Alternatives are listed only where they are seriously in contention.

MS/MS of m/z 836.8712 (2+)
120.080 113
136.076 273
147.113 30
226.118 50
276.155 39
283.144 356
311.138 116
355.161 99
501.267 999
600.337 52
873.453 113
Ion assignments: {"immonium F": 120.080, "immonium Y": 136.076, "y1": 147.113, "internal-PQ": 226.118, "y2": 276.155, "a2": 283.144, "b2": 311.138, "internal-PQE": 355.161, "y4": 501.267, "y5": 600.337, "y7": 873.453}
Candidate: YFEDNMC(+57.02)LVPQEK
Confidence: 99%
Explained intensity: 100%; Bond coverage: 6 of 12; Neutral mass: 1671.728 Da

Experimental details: The proteins packaged in purified particles of medusavirus, a large DNA virus from hot spring water that infects Acanthamoeba, were identified. A single shotgun proteomics run of the purified virions was acquired. The sample: organism: Medusavirus; material: purified virus particles; extract: whole virion proteins, tryptic digest; genome: AP018495. The digestion used trypsin. Instrument | Q Exactive Plus.